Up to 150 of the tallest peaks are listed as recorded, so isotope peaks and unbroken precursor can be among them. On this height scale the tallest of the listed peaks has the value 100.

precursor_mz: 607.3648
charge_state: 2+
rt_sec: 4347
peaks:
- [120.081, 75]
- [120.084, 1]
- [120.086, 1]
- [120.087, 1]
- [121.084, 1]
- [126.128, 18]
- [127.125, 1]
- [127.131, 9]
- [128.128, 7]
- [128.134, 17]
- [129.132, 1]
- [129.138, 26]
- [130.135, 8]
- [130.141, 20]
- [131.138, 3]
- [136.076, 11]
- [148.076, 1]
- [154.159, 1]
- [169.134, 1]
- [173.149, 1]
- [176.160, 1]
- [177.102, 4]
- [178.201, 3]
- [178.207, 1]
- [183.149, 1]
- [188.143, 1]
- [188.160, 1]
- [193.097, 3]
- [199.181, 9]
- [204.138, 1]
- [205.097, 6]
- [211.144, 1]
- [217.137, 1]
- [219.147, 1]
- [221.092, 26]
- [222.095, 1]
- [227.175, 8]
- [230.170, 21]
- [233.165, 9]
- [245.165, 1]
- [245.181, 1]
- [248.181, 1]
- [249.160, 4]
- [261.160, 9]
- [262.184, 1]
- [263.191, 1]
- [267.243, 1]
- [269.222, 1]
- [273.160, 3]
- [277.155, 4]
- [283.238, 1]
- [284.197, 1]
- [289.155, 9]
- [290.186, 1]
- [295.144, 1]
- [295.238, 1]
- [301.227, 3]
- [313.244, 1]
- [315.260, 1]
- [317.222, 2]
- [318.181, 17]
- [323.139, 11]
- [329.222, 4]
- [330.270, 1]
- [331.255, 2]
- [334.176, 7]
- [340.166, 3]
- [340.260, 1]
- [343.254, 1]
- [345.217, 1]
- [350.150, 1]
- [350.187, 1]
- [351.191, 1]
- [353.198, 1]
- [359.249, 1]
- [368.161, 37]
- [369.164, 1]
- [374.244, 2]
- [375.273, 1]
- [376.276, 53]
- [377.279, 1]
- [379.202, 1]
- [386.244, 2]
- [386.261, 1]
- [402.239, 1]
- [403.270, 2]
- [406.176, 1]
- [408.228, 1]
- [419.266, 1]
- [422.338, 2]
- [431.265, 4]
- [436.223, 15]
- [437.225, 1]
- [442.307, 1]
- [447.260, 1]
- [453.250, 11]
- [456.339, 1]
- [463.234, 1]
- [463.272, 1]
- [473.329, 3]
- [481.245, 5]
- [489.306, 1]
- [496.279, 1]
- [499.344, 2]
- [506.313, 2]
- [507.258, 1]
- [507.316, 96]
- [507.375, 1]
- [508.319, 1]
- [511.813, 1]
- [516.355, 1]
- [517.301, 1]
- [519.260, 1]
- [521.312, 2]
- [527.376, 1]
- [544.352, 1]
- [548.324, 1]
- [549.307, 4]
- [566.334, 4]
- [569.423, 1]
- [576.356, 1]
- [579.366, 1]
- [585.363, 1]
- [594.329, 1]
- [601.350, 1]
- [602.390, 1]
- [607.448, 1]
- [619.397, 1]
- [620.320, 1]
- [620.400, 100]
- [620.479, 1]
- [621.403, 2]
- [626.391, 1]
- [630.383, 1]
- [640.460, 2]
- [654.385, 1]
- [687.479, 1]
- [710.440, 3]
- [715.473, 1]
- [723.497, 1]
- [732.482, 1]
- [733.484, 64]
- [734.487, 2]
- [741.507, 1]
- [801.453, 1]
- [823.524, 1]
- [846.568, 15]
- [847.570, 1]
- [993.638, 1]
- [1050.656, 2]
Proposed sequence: YGFLLLMK[+229.1629]
Certainty: almost certain
Molecular formula: C57[13C]4H97N10[15N]O12S; Theoretical neutral mass: 1212.7143 Da; Error: +0.6 ppm; Share of listed intensity explained: 83%; Neutral mass: 1212.715 Da
Peak assignments:
376.276 y1
507.316 y2
620.400 y3
733.484 y4
846.568 y5
993.638 y6
1050.656 y7
221.092 b2
368.161 b3
481.245 b4
594.329 b5
359.249 y1-NH3
489.306 y2-H2O
602.390 y3-H2O
715.473 y4-H2O
350.150 b3-H2O
463.234 b4-H2O
193.097 a2
340.166 a3
453.250 a4
566.334 a5
177.102 int. GF-CO
199.181 int. LL-CO
205.097 int. GF
227.175 int. LL
233.165 int. FL-CO
261.160 int. FL
318.181 int. GFL
340.260 int. LLL
374.244 int. FLL
431.265 int. GFLL
120.081 imm F
136.076 imm Y
230.170 cleaved tag
126.128 reporter
127.125 reporter
127.131 reporter
128.128 reporter
128.134 reporter
129.132 reporter
129.138 reporter
130.135 reporter
130.141 reporter
131.138 reporter
222.095 b2 13C
369.164 b3 13C
377.279 y1 13C
508.319 y2 13C
621.403 y3 13C
734.487 y4 13C
847.570 y5 13C

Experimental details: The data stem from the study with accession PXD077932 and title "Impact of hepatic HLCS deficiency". The sample material stems from Mus musculus. Recorded for this sample: run type: fraction series; material: liver; genotype: Hlcs floxed; time: 24 h fasted; tmt mix: eGFP-injected control and iCre-injected Hlcs liver knockout; fraction: 24. Proteolysis was carried out with trypsin. The fragmentation method was HCD, and the measurements were made on Orbitrap Fusion Lumos.